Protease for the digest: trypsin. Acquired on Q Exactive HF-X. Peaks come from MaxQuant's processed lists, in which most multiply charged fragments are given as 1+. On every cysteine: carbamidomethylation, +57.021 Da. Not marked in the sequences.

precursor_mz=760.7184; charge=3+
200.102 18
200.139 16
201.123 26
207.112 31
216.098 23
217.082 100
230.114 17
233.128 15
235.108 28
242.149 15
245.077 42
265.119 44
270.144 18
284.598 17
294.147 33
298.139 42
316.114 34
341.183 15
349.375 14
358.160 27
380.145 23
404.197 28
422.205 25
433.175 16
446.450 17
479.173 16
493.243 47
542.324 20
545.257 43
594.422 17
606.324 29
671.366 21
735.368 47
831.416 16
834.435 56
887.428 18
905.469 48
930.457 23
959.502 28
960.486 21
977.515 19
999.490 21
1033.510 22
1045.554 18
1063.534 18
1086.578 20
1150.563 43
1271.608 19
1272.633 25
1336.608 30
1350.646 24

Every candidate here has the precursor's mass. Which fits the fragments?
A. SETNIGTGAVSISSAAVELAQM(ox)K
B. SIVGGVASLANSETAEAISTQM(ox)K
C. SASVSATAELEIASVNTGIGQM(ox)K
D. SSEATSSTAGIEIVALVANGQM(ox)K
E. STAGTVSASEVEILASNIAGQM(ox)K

A = SETNIGTGAVSISSAAVELAQM(ox)K. Matching the b and y ions to the spectrum gives 12 for A, 4 for B, 2 for C, 2 for D and 2 for E.

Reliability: 99%
Ion assignments: 200.10 [AQ internal]; 201.12 [SI internal]; 216.10 [TN internal]; 217.08 [b2]; 230.11 [TGA internal]; 242.15 [AAV internal]; 294.15 [y2]; 404.20 [y3-18]; 422.21 [y3]; 493.24 [y4]; 542.32 [y5-64]; 545.26 [b5]; 606.32 [y5]; 671.37 [y6-64]; 735.37 [y6]; 831.42 [y17-17^2]; 834.44 [y7]; 905.47 [y8]; 930.46 [b10]; 1063.53 [y10]; 1086.58 [y11-64]; 1150.56 [y11]